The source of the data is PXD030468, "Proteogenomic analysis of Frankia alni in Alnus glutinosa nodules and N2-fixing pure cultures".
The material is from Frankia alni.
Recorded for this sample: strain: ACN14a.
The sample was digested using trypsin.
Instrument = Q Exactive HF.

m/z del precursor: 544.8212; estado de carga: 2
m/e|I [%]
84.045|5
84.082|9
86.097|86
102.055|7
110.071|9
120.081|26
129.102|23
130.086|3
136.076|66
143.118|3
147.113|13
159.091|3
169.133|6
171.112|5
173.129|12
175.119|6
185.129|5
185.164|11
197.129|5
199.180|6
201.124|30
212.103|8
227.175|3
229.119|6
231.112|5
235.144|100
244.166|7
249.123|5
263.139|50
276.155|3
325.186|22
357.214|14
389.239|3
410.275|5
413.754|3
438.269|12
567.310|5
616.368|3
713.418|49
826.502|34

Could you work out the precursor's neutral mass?
The m/z less the proton mass (1.00728), all multiplied by 2, is 1087.628 Da.

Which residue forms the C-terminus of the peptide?
The residue is lysine (K).

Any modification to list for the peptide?
No modifications to list.

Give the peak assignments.
y1 +K (147.11), y2 +E (276.16), y3 +I (389.24), y5 +NI (616.37), y6 +P (713.42), y6(2+) (357.21), y7 +L (826.50), y7(2+) (413.75), b2 +YV (263.14), y1-H2O (129.10), y1-NH3 (130.09), a2 (235.14), int. II-CO (199.18), int. PN (212.10), int. II (227.18), int. LPN (325.19), int. LPNI (438.27), int. PNIIE (567.31), immonium E-H2O (84.05), immonium K-NH3 (84.08), immonium L/I (86.10), immonium E (102.06), immonium Y (136.08)

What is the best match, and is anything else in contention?
#1 YVLPNIIEK: almost certain, 99%